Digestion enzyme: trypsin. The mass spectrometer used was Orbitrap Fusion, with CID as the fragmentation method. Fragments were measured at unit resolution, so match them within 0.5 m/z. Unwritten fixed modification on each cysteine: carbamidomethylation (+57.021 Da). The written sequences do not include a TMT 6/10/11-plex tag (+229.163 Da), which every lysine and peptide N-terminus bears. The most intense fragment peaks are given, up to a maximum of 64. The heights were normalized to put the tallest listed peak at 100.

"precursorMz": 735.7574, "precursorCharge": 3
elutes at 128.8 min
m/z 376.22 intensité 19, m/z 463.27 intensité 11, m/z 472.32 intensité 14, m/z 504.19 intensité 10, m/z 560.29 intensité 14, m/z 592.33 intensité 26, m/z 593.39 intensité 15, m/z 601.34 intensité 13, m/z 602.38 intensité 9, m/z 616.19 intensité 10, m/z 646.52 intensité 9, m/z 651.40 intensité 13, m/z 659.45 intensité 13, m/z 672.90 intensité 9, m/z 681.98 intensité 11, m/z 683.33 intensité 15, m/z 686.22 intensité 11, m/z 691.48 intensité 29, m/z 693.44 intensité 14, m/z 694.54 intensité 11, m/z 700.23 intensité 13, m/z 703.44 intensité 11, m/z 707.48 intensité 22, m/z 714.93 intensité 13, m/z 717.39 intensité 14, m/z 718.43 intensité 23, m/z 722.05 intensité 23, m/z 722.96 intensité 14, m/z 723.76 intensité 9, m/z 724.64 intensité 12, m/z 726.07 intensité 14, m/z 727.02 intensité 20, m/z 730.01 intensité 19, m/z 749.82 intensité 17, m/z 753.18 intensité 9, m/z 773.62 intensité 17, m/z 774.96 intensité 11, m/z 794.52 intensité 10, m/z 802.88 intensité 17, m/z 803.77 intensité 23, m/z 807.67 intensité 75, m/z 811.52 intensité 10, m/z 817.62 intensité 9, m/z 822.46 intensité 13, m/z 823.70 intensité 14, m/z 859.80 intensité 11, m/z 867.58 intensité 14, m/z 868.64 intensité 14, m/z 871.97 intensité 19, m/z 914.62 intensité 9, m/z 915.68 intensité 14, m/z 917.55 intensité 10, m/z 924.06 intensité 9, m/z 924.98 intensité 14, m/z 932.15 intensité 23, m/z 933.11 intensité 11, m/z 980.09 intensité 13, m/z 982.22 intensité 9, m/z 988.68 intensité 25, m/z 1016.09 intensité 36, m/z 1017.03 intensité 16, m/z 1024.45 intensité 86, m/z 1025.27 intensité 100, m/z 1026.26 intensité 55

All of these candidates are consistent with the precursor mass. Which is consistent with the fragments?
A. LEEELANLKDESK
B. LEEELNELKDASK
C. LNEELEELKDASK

A
Matched b and y ions per candidate: 17 for A, 13 for B and 8 for C.

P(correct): 0.99
Fragment annotation:
376.22	y1
463.27	y2
592.33	y3
707.48	y4
646.52	y7++
681.98	y8++
802.88	y10++
867.58	y11++
932.15	y12++
472.32	b2
601.34	b3
749.82	b9++
807.67	b10++
871.97	b11++
915.68	b12++